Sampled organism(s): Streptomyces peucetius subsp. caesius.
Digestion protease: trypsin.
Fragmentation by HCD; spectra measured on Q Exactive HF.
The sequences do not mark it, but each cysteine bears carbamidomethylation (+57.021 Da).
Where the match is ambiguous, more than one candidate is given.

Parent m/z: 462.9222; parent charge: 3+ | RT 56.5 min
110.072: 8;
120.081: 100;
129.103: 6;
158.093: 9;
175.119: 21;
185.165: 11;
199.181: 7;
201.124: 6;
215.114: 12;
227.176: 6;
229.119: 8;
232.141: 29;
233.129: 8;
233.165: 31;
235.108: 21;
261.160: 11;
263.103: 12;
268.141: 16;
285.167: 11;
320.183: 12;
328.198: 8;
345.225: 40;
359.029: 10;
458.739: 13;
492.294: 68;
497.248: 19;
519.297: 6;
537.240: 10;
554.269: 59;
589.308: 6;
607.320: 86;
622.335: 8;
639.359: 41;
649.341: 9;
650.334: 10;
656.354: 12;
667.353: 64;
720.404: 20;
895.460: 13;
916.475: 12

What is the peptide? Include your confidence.
QRPDGLLDFLGR
Confidence: 99%
Runners-up: nothing close

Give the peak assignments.
* 120.081 = imm(F)
* 158.093 = y1-NH3
* 175.119 = y1
* 199.181 = int LL-CO
* 201.124 = int LD-CO
* 215.114 = y2-NH3
* 227.176 = int LL
* 229.119 = int LD
* 232.141 = y2
* 233.165 = int FL-CO
* 235.108 = int DF-CO
* 261.160 = int FL
* 263.103 = int DF
* 268.141 = b2-NH3
* 285.167 = b2
* 328.198 = y3-NH3
* 345.225 = y3
* 492.294 = y4
* 497.248 = b4
* 537.240 = b5-NH3
* 554.269 = b5
* 589.308 = y5-H2O
* 607.320 = y5
* 639.359 = a6
* 649.341 = b6-H2O
* 667.353 = b6
* 720.404 = y6
* 895.460 = b8